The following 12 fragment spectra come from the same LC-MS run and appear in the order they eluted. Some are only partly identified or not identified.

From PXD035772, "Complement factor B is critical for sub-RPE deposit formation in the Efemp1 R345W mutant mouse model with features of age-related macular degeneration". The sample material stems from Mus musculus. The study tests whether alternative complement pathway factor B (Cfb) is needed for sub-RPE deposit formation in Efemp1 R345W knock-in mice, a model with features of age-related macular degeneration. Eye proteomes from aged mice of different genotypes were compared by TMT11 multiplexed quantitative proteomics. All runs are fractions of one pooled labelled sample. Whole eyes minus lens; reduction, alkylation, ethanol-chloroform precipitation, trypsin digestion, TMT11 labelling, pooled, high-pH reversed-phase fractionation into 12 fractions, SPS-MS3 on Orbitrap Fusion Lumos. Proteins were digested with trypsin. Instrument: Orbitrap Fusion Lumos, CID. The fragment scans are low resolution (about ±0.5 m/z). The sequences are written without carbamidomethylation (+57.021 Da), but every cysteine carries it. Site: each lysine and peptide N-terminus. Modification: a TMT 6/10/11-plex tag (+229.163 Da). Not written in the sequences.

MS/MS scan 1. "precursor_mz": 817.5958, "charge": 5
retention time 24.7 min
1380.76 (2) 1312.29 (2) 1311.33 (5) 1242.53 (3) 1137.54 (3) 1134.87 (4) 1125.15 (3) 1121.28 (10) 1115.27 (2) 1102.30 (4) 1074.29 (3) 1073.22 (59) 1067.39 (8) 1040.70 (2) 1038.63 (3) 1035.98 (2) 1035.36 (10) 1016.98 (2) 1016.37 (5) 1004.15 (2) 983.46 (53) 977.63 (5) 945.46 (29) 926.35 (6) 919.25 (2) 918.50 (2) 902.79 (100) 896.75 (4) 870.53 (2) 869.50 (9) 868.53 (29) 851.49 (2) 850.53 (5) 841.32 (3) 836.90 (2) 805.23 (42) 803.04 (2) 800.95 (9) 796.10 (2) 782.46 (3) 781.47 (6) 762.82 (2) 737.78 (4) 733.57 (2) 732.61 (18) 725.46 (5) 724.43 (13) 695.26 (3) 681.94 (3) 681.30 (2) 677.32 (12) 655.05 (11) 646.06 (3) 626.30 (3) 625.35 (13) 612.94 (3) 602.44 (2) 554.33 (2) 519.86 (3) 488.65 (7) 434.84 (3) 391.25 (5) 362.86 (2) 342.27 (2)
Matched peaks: y7+ 983.46, y12++ 732.61, y25+++ 902.79, y27+++ 945.46, y30+++ 1035.36, y33+++ 1121.28, b4+ 554.33, b5+ 625.35, b6+ 724.43, b7+ 781.47, b10+ 1038.63, b11+ 1137.54, b13++ 655.05, b23++ 1125.15, b27++ 1311.33, y6+ or b8+ 868.53, y31+++ or b33+++ 1073.22, b5+ isotope 626.30, b6+ isotope 725.46, b7+ isotope 782.46
Top candidate: GPP[+15.9949]GAVGSP[+15.9949]GVNGAP[+15.9949]GEAGRDGNP[+15.9949]GSDGPP[+15.9949]GRDGQP[+15.9949]GHK
Estimated confidence: 50%
Lower-ranked matches: GPP[+15.9949]GAVGSP[+15.9949]GVNGAP[+15.9949]GEAGRDGNP[+15.9949]GSDGP[+15.9949]P[+15.9949]GRDGQPGHK (confidence 10%); other (confidence 40%)
The doubt is over which residue is modified.

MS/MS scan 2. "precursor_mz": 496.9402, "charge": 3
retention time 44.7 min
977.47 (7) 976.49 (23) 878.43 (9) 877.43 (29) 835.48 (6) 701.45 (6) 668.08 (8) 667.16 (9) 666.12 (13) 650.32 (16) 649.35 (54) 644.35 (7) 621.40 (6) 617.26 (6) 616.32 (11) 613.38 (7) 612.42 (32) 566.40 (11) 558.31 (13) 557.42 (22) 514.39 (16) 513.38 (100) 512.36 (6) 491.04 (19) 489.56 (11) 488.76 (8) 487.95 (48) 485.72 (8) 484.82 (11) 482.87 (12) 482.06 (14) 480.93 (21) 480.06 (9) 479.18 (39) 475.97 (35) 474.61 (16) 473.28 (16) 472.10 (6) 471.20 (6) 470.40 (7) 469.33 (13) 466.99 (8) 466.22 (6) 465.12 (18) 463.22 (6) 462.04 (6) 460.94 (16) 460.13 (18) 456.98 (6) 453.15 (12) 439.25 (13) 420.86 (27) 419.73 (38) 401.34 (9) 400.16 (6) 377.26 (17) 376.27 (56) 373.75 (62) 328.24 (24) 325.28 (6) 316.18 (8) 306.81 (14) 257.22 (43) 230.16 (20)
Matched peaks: y1+ 376.27, y2+ 513.38, y2++ 257.22, y3+ 612.42, y3++ 306.81, b4+ 649.35, b4++ 325.28, b5++ 373.75, b6+ 877.43, b6++ 439.25, b7+ 976.49, b8++ 557.42, b4-H2O++ 316.18, prec-H2O+++ 491.04, y1+ isotope 377.26, y2+ isotope 514.39, y3+ isotope 613.38, b4+ isotope 650.32, b6+ isotope 878.43, b7+ isotope 977.47
Top candidate: SATCPMVHK
Estimated confidence: 99%
Lower-ranked matches: none found
Theoretical neutral mass: 1487.7994 Da
Intensity explained: 48%

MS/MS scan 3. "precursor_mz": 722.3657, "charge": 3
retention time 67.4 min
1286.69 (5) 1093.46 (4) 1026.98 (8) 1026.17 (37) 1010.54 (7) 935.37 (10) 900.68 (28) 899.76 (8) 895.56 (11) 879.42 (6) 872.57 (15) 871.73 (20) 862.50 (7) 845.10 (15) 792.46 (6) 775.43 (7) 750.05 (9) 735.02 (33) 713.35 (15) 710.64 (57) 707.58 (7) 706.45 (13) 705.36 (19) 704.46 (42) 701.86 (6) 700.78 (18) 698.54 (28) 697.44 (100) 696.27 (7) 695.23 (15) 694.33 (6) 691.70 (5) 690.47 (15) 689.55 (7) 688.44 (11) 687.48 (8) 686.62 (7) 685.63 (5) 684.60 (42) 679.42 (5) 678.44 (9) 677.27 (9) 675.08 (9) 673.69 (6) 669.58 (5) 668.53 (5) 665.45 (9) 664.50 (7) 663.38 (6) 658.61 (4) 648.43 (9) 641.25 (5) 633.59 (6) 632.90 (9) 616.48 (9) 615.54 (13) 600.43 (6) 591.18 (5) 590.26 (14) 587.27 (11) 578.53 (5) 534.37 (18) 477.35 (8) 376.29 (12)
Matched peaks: y1+ 376.29, y2+ 477.35, y3+ 534.37, y4+ 648.43, y6+ 792.46, y7+ 879.42, y9++ 578.53, y11++ 686.62, y12++ 735.02, b5+ 697.44, b8+ 1010.54, b10+ 1286.69, b15++ 845.10, b16++ 895.56, y5-NH3+ 688.44, y7-NH3+ 862.50, b5+ isotope 698.54
Top candidate: VDGPVPSEM[+15.9949]ESSGNGTK
Estimated confidence: 85%
Lower-ranked matches: VDGPVP[+15.9949]SEMESSGNGTK (confidence 10%)
The doubt is over which residue is modified.
Theoretical neutral mass: 2164.0724 Da
Intensity explained: 33%

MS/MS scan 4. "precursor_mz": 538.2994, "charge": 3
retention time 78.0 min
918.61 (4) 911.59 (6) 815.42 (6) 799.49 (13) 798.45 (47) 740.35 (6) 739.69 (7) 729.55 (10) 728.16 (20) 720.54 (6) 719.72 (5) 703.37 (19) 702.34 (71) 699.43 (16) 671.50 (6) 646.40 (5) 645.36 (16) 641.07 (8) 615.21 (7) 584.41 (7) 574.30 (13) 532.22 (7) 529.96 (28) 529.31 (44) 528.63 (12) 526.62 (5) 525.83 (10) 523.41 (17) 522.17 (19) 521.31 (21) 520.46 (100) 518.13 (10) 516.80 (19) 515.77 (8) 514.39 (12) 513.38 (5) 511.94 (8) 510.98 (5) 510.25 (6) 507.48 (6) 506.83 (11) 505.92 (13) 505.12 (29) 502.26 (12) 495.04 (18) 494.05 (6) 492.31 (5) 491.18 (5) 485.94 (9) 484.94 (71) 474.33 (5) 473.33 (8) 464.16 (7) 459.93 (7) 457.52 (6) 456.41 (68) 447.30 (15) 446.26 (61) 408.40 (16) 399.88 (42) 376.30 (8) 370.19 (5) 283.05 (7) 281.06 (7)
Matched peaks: y4+ 446.26, y5+ 574.30, y6+ 645.36, y7+ 702.34, y8+ 815.42, y8++ 408.40, b3+ 513.38, b5+ 699.43, b6+ 798.45, b7+ 911.59, b7++ 456.41, b8++ 484.94, b9++ 520.46, b10++ 584.41, b11++ 641.07, y4+ isotope 447.30, y6+ isotope 646.40, y7+ isotope 703.37, b6+ isotope 799.49
Top candidate: GIP[+15.9949]GEVLGAQP[+15.9949]GTR
Estimated confidence: 60%
Lower-ranked matches: other (confidence 40%)

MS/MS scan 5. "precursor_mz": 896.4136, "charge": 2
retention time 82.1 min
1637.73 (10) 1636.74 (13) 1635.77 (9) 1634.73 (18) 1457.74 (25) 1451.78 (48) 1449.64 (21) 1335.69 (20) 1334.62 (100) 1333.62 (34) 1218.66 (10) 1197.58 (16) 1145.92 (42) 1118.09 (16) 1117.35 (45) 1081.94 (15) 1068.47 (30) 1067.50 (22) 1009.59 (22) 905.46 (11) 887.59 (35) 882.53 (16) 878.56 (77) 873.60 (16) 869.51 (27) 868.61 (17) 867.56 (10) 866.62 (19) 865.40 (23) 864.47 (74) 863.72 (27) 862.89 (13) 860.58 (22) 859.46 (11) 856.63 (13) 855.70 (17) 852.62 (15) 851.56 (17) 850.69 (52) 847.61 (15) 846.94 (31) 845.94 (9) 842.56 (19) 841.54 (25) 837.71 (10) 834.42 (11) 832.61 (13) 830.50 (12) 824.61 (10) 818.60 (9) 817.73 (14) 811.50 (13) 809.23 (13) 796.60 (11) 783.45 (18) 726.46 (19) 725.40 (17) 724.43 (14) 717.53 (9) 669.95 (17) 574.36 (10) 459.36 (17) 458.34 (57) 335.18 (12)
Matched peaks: y2+ 335.18, y8+ 1067.50, y10+ 1333.62, b2+ 458.34, b4+ 724.43, b2+ isotope 459.36
Top candidate: LDHEGICCIECR via the M+1 peak
Estimated confidence: 35%
Lower-ranked matches: other (confidence 65%)

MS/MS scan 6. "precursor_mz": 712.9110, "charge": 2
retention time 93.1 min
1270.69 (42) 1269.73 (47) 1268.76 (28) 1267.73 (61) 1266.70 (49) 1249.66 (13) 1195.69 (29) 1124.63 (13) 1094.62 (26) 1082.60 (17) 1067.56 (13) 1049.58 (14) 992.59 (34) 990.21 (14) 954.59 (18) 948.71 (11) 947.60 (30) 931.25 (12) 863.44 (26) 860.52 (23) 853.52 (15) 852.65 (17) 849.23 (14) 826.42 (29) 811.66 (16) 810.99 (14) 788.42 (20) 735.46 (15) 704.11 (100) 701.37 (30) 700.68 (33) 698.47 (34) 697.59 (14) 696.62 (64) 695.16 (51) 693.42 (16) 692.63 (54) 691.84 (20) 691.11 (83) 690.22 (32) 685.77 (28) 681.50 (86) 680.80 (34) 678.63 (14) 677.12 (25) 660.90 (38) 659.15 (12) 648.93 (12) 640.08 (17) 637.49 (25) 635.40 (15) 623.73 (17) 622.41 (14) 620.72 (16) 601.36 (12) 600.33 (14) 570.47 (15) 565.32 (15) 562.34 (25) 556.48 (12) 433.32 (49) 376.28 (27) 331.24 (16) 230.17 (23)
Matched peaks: y1+ 376.28, y2+ 433.32, y3+ 562.34, y4+ 690.22, y6+ 860.52, y7+ 947.60, y8+ 1094.62, b1+ 331.24, b3+ 565.32, b4+ 622.41, b5+ 735.46, b6+ 863.44, b7+ 992.59, b8+ 1049.58, prec-H2O++ 704.11, y7+ isotope 948.71
Top candidate: TFSGLQEGK
Estimated confidence: 99%
Lower-ranked matches: none found
Theoretical neutral mass: 1423.8077 Da
Intensity explained: 26%

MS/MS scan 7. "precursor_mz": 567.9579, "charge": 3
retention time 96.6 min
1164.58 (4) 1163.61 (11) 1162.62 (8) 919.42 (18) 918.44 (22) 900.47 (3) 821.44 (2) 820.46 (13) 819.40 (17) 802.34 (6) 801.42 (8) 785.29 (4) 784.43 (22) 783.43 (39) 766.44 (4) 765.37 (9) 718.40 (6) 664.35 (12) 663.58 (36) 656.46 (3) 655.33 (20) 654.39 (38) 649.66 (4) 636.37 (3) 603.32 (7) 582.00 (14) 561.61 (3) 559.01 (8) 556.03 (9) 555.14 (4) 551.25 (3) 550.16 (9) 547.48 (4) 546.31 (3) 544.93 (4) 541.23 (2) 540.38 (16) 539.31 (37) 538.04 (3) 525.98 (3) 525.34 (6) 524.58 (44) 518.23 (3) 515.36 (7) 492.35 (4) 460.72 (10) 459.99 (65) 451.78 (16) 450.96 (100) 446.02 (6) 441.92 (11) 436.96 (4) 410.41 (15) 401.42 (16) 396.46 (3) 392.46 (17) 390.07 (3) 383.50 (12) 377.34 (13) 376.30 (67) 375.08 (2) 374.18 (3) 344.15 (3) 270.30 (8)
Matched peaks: y1+ 376.30, y2+ 539.31, y2++ 270.30, y3+ 654.39, y4+ 783.43, y4++ 392.46, y5++ 441.92, y6++ 492.35, y7++ 550.16, b1+ 344.15, b3+ 603.32, b4+ 718.40, b5+ 819.40, b5++ 410.41, b6+ 918.44, b6++ 459.99, b7++ 524.58, b8+ 1162.62, b8++ 582.00, b9++ 663.58, y3-H2O+ 636.37, y4-H2O+ 765.37, b5-H2O+ 801.42, b5-H2O++ 401.42, b6-H2O+ 900.47, b6-H2O++ 450.96, b7-H2O++ 515.36, y1+ isotope 377.34, y2+ isotope 540.38, y3+ isotope 655.33, y4+ isotope 784.43
Top candidate: NMQDTVEDYK via the M+1 peak
Estimated confidence: 99%
Lower-ranked matches: none found
Theoretical neutral mass: 1699.8493 Da
Intensity explained: 78%

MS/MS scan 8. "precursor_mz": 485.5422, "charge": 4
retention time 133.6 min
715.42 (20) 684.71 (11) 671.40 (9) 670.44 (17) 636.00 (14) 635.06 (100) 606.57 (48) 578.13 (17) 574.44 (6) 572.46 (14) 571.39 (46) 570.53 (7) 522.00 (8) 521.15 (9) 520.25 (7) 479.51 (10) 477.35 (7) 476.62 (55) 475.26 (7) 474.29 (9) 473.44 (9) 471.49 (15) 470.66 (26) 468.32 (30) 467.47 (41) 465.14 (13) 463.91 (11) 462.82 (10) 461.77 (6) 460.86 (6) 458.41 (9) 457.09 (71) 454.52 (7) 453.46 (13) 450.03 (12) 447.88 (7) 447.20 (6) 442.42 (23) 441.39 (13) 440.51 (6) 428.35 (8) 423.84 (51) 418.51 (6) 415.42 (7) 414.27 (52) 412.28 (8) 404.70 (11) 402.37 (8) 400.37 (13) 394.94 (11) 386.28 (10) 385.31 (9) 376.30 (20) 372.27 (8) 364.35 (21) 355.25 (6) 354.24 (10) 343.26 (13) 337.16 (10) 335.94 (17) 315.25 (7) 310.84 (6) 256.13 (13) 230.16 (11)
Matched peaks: y1+ 376.30, y7++ 520.25, y8++ 578.13, y9++ 606.57, y10++ 635.06, y10+++ 423.84, y11++ 684.71, b1+ 343.26, b2+ 442.42, b3+ 571.39, b4+ 670.44, a1+ 315.25, a2+ 414.27, b3+ isotope 572.46, b4+ isotope 671.40
Top candidate: LVEVGGDVQLHSVK via the M+1 peak
Estimated confidence: 99%
Lower-ranked matches: none found
Theoretical neutral mass: 1937.1352 Da
Intensity explained: 40%

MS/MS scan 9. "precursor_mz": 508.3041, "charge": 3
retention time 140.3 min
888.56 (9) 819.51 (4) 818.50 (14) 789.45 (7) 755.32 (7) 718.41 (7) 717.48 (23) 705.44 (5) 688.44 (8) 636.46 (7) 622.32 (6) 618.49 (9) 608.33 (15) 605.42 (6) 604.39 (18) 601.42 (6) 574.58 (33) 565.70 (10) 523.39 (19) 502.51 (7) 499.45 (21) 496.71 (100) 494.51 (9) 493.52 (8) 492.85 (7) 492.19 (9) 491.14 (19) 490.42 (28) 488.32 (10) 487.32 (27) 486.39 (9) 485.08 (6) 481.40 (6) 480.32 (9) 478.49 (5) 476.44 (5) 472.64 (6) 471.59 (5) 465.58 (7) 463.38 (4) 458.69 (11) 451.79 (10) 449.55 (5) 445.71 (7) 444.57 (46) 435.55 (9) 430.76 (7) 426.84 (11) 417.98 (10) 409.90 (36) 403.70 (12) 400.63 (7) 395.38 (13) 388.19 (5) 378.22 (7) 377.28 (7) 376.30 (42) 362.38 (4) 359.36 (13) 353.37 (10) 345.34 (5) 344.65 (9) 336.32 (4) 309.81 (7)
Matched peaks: y1+ 376.30, y3+ 618.49, y4+ 705.44, y4++ 353.37, y5++ 403.70, b3+ 604.39, b4+ 717.48, b5+ 818.50, b5++ 409.90, b8++ 574.58, y2-H2O+ 486.39, y2-NH3+ 487.32, y4-NH3+ 688.44, y5-NH3+ 789.45, b6-H2O++ 444.57, a2+ 463.38, b4++ or y1-NH3+ 359.36, y2-NH3+ isotope 488.32, b3+ isotope 605.42, b4+ isotope 718.41, b5+ isotope 819.51
Top candidate: FNILTSNQK
Estimated confidence: 90%
Lower-ranked matches: none found
Theoretical neutral mass: 1521.8921 Da
Intensity explained: 42%

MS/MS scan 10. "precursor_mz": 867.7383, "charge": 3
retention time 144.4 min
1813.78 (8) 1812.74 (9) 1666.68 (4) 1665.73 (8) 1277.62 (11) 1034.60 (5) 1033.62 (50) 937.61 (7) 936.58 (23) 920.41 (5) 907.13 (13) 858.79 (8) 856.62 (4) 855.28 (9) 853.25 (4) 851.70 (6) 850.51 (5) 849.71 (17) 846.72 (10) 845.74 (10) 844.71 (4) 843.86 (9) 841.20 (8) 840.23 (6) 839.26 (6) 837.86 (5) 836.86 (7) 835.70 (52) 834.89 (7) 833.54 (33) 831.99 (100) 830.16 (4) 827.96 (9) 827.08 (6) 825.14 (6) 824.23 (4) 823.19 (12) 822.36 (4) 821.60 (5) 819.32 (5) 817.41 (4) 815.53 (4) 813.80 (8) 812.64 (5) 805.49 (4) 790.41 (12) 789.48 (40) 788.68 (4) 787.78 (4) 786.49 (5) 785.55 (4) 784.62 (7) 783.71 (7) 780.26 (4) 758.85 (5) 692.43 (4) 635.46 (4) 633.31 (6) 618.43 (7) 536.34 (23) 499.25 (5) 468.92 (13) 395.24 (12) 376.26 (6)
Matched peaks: y1+ 376.26, y2+ 536.34, y3+ 635.46, y4+ 692.43, y5+ 789.48, y5++ 395.24, y6+ 936.58, y6++ 468.92, b5+ 805.49, b6+ 920.41, b9+ 1277.62, b12+ 1665.73, b12++ 833.54, b13+ 1812.74, b13++ 907.13, b16++ 1033.62, y3-NH3+ 618.43, b3-NH3+ 499.25, y5+ isotope 790.41, y6+ isotope 937.61, b12+ isotope 1666.68, b13+ isotope 1813.78
Top candidate: GTQCEDIN[+0.9840]ECEVFPGVCK
Estimated confidence: 65%
Lower-ranked matches: GTQ[+0.9840]CEDINECEVFPGVCK (confidence 5%); other (confidence 30%)
The doubt is over which residue is modified.

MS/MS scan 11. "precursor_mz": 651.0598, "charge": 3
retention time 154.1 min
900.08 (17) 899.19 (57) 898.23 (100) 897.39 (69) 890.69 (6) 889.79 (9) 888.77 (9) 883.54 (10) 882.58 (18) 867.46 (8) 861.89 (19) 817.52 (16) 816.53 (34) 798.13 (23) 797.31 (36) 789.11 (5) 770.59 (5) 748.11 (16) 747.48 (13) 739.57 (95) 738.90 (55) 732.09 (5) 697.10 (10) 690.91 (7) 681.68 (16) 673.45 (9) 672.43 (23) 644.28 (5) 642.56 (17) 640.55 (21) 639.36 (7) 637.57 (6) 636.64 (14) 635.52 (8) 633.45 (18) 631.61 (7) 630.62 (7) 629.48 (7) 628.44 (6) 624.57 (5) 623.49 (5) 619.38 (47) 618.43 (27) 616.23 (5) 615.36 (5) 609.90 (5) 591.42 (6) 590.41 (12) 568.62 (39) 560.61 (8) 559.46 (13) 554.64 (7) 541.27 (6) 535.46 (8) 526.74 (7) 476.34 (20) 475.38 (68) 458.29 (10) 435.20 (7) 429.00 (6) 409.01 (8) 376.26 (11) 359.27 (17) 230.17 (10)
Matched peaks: y1+ 376.26, y2+ 475.38, y3+ 590.41, y5+ 816.53, y7++ 535.46, y9++ 640.55, y10++ 697.10, y11++ 747.48, y12++ 797.31, b1+ 359.27, b2+ 458.29, b4+ 672.43, b6+ 882.58, b8++ 568.62, b10++ 681.68, b11++ 738.90, b3-H2O+ 541.27, b8-H2O++ or b3+ 559.46, y2+ isotope 476.34, b4+ isotope 673.45, y5+ isotope 817.52, b6+ isotope 883.54
Top candidate: EVTLPLPRPQ[+0.9840]DVK
Estimated confidence: 95%
Lower-ranked matches: none found
Theoretical neutral mass: 1950.1556 Da
Intensity explained: 40%

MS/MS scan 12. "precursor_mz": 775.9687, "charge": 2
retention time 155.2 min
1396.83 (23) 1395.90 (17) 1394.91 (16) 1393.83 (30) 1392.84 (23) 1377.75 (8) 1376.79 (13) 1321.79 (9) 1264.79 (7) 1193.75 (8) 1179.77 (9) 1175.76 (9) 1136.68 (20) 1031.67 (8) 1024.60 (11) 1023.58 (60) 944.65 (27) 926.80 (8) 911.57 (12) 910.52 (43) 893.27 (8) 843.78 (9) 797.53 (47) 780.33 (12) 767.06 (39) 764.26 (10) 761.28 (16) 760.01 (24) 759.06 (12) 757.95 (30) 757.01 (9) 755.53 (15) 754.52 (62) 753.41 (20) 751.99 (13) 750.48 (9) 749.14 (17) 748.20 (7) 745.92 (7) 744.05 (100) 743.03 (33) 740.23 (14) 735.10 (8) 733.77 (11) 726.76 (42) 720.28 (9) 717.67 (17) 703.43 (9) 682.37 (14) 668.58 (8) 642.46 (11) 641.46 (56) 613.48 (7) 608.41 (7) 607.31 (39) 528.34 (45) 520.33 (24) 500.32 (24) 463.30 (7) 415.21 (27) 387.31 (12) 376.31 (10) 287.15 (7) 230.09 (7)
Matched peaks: y1+ 376.31, y2+ 463.30, y3+ 520.33, y4+ 607.31, y5+ 797.53, y6+ 910.52, y7+ 1023.58, y8+ 1136.68, y9+ 1264.79, b1+ 287.15, b2+ 415.21, b3+ 528.34, b4+ 641.46, b5+ 754.52, b6+ 944.65, b7+ 1031.67, b9+ 1175.76, a2+ 387.31, a3+ 500.32, a4+ 613.48, prec-H2O++ 767.06, y4+ isotope 608.41, b4+ isotope 642.46, b5+ isotope 755.53, y6+ isotope 911.57, y7+ isotope 1024.60
Top candidate: GQILLW[+3.9949]SGSK
Estimated confidence: 90%
Lower-ranked matches: none found
Theoretical neutral mass: 1549.9234 Da
Intensity explained: 50%